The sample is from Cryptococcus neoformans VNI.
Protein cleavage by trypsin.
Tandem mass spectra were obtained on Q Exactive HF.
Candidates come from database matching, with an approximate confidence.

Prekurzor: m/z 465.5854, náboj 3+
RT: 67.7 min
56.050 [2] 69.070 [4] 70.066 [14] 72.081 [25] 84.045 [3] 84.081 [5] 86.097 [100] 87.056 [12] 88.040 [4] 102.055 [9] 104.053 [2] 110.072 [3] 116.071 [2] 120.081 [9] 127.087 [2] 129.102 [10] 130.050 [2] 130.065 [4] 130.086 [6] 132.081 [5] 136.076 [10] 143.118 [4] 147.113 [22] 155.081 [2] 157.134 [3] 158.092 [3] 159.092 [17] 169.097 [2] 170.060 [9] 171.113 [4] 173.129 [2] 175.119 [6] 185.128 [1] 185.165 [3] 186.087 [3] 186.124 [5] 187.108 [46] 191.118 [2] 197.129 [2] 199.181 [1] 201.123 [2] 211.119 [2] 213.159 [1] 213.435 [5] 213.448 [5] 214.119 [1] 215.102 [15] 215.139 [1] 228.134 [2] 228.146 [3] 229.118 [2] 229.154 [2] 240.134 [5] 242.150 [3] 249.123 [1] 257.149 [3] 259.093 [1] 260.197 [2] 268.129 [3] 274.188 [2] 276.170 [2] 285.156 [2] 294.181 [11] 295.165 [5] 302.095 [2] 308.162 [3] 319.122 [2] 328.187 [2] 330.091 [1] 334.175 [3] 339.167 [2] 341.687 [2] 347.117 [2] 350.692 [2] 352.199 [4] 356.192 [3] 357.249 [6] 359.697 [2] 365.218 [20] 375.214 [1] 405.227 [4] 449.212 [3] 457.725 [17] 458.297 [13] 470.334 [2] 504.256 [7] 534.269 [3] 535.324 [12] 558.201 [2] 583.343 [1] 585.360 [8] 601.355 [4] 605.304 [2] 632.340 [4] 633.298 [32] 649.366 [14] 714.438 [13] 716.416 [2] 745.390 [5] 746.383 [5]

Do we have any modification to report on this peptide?
Negative.

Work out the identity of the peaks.
y1 147.113, y2 294.181, y3 365.218, y5 535.324, y6 649.366, b2 228.146, b3 375.214, b4 504.256, b5 633.298, b6 746.383, y1-18 129.102, y1-17 130.086, y2-18 276.170, y6-17 632.340, b2-17 211.119, b8-17(2+) 457.725, a5 605.304, AV-28 internal 143.118, NA-28 internal 158.092, AV internal 171.113, NA internal 186.087, IN internal 228.134, AVA internal 242.150, EE internal 259.093, NAV internal 285.156, NAVA internal 356.192, imm(V) 72.081, imm(E-18) 84.045, imm(K-17) 84.081, imm(L/I) 86.097, imm(N) 87.056, imm(E) 102.055, imm(F) 120.081

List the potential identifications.
ARFEEINAVAFK [0.99]
Probable co-eluting peptide: WC[Carbamidomethyl]DLPIK [z=2] - y2 260.197, b2 347.117, y3 357.249, y4 470.334, y5 585.360, y6 745.390